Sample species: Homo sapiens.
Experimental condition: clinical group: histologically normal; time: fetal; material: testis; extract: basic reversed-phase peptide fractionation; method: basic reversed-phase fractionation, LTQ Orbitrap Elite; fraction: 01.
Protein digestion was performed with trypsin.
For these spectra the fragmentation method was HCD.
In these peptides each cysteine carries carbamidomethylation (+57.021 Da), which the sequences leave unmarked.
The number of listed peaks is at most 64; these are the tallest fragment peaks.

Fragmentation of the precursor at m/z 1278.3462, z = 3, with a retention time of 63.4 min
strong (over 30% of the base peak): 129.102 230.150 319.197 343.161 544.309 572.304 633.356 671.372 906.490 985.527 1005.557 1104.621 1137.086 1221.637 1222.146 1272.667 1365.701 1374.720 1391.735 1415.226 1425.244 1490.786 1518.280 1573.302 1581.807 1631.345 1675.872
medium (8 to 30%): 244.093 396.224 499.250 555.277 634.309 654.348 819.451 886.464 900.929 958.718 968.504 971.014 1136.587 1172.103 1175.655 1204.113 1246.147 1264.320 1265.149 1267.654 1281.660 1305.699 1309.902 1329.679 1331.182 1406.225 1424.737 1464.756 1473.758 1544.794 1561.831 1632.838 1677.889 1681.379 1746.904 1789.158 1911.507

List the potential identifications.
TKENVVQSVTSVAEKTKEQANAVSEAVVSSVNTVATK [0.99]

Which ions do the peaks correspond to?
129.10 [y1-H2O]; 230.15 [b2]; 244.09 [int. EN]; 319.20 [y3]; 343.16 [int. ENV]; 544.31 [y11-NH3++]; 555.28 [b5-NH3]; 572.30 [b5]; 633.36 [y6]; 654.35 [b6-NH3]; 671.37 [b6]; 819.45 [y8]; 886.46 [b8]; 906.49 [y9]; 968.50 [b9-NH3]; 971.01 [b18-H2O++]; 985.53 [b9]; 1005.56 [y10]; 1104.62 [y11]; 1136.59 [b21++]; 1137.09 [b21++ M+1]; 1172.10 [b22++]; 1175.66 [y12]; 1221.64 [b23++]; 1222.15 [b23++ M+1]; 1265.15 [b24++]; 1272.67 [b12]; 1329.68 [b25++]; 1365.70 [y27-NH3++]; 1374.72 [y14-NH3]; 1391.74 [y14]; 1406.23 [b27-NH3++]; 1424.74 [y28++]; 1425.24 [y28++ M+1]; 1473.76 [y15-NH3]; 1490.79 [y15]; 1544.79 [y16-NH3]; 1561.83 [y16]; 1573.30 [y31-NH3++]; 1581.81 [y31++]; 1631.35 [y32++]; 1675.87 [y17]; 1746.90 [y18]

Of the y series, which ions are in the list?
y3, y6, y8, y9, y10, y11, y12, y14, y15, y16, y17, y18, y28, y31 and y32.

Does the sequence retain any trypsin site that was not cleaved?
Count: 3. Location: after K2, K15 and K17.

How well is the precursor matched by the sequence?
theoretical_mz=1278.3428; error=+2.7 ppm.